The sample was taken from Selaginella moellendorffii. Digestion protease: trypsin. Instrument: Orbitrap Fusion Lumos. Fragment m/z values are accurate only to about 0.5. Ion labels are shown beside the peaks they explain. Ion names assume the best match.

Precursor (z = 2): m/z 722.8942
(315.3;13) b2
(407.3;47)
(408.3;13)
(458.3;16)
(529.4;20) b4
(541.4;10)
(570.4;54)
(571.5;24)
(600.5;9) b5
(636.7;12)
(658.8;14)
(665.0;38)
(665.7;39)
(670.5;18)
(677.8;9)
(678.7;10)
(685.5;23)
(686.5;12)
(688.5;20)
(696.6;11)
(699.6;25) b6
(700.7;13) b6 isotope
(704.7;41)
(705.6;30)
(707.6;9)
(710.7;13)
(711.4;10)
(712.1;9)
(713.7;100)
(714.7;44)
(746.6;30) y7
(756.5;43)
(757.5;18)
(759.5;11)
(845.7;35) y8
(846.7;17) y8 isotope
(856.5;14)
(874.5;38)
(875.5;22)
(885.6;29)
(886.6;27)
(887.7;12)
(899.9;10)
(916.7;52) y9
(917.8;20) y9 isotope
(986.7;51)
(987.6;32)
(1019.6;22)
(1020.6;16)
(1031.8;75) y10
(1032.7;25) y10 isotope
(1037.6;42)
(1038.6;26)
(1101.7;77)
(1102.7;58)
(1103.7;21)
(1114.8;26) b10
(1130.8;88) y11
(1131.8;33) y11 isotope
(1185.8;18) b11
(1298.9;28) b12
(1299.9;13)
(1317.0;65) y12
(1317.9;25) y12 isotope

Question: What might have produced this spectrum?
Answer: KWVDAVNSVDAIK, 99%

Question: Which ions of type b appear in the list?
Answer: b2, b4, b5, b6, b10, b11 and b12.

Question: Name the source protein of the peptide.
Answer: glutathione transferase (SELMODRAFT_407378, D8R5E7), residues 241 to 253 (shared; other genes: 8).

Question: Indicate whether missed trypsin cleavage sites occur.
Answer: After K1; 1 in total.